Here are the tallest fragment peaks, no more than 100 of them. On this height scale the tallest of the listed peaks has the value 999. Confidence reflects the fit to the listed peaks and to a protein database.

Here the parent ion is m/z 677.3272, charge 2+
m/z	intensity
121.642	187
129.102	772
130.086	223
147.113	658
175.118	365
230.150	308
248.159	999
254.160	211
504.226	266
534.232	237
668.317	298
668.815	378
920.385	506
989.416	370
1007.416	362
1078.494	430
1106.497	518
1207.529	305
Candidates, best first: {"RPEMNYESVTK": "99%"}
Modified residues: none
Calculated mass: 1352.6395 Da
Error: +0.3 ppm
Backbone bonds with an ion: 5 of 10
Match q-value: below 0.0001
Protein's organism: Bacillus atrophaeus
Residues the ladder does not order: R1-P2, E3-E7
Peak labels: 147.113 y_1, 248.159 y_2, 254.160 b_2, 920.385 b_7, 1007.416 b_8, 1106.497 b_9, 1207.529 b_10, 129.102 y_1-H2O, 130.086 y_1-NH3, 230.150 y_2-H2O, 989.416 b_8-H2O, 1078.494 a_9, 668.317 precursor-H2O++, 668.815 precursor-NH3++

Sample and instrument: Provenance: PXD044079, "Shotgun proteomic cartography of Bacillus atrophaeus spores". Origin (species): Bacillus atrophaeus ATCC 9372. Sample details: strain: ATCC 9372; material: spores; extract: SDS-PAGE single band, trypsin digest. The sample was digested using trypsin. The mass spectrometer used for acquisition was Q Exactive HF.